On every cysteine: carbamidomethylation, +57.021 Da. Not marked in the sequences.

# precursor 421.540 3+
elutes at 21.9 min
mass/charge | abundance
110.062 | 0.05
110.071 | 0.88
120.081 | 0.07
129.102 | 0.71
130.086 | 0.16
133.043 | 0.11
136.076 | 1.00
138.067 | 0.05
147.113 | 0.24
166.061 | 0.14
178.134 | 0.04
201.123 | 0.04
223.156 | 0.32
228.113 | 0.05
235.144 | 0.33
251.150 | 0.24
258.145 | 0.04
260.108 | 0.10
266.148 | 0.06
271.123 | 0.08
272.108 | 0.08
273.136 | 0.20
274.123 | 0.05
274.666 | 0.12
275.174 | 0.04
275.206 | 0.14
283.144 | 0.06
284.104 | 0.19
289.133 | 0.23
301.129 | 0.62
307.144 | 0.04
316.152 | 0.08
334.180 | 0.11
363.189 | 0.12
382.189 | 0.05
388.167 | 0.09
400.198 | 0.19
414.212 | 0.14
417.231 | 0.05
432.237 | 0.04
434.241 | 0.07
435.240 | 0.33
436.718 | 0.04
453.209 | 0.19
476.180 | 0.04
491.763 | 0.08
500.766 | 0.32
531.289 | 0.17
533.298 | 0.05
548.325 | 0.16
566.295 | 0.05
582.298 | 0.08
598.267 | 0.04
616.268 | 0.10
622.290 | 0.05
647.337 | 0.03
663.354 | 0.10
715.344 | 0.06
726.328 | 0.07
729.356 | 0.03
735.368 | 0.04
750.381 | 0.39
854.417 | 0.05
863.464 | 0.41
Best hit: MQQVENGLSEK
P(correct): 90%
Competing matches: nothing close
Matched intensity: 17%; Bond coverage: 7 of 10; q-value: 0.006; From protein: Plasma serine protease inhibitor (SERPINA5, P05154); Location: 275-285; Precursor neutral mass: 1261.598 Da
Matched peaks:
147.113: y1
363.189: y3
533.298: y5
647.337: y6
566.295: y10^2+
260.108: b2
388.167: b3
616.268: b5
129.102: y1-H2O
130.086: y1-NH3
258.145: y2-H2O
598.267: b5-H2O

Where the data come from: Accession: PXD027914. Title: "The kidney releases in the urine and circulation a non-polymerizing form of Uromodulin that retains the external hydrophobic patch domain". The sample was taken from Homo sapiens. Proteins were subjected to digestion with trypsin. Ions fragmented via HCD.